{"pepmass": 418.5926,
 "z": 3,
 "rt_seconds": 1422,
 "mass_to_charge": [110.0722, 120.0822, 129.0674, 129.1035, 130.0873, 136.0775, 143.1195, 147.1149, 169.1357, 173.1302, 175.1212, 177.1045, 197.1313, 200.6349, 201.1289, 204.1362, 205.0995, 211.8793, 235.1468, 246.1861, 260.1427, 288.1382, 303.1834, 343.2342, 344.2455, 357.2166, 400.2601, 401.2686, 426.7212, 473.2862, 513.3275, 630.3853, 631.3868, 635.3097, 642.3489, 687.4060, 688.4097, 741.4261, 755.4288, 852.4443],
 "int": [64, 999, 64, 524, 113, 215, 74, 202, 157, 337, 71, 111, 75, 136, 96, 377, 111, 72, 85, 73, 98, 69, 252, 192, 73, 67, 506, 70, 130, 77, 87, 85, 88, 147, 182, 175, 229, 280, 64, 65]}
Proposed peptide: VGVKEEVLPVGK
Chance of being right: 0.90
Modifications: none
Formula: C57H100N14O17
Bond coverage: 5 of 11
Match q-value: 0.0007
Protein's organism: Homo sapiens
Order taken from the database: V1-E6, P9-V10
Ions assigned: 147.11 = y1 | 204.14 = y2 | 400.26 = y4 | 200.63 = y4 2+ | 642.35 = b6 | 741.43 = b7 | 130.09 = y1-NH3 | 129.10 = a2 | 357.22 = int(VKE)

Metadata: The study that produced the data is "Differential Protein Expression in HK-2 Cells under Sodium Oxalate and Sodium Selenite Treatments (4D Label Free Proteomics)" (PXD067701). Species sampled: Homo sapiens. Conditions of this sample: strain: HK-2; material: cells. Protease for the digest: trypsin. For these measurements the instrument was Q Exactive and fragmentation was done by HCD.